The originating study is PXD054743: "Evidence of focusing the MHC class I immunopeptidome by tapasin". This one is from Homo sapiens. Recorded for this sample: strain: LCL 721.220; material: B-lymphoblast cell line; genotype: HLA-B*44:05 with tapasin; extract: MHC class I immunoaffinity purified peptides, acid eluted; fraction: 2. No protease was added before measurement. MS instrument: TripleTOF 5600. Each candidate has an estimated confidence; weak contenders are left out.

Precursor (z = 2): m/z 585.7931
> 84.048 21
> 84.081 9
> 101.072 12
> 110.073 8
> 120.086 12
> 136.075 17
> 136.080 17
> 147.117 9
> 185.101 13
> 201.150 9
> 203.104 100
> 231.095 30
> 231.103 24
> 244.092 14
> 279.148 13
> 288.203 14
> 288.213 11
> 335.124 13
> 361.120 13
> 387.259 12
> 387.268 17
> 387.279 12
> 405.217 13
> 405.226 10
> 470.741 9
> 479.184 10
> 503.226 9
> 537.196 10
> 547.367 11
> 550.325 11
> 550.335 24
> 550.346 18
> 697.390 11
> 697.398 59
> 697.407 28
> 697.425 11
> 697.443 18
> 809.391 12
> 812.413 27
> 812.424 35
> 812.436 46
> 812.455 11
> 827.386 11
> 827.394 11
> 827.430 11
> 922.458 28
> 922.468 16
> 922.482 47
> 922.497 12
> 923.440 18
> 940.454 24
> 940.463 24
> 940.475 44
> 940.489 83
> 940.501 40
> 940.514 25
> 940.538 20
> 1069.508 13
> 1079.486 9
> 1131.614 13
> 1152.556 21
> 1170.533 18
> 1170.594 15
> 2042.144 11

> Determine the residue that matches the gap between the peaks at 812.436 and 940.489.
With a residue mass of 128.059, glutamine (Q) matches the gap of 128.053.

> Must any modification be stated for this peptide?
Modifications to report: none.

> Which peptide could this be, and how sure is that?
TEQDFYVRL
Match probability: 99%
Alternatives: none in contention

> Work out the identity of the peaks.
ion	m/z
a2	203.104
y7	940.489
y7-H2O	922.482
y6	812.436
b2	231.095
y5	697.407
y4	550.335
Imm-Y	136.075
y3	387.268
y2	288.203
Imm-Q	101.072
y7²⁺	470.741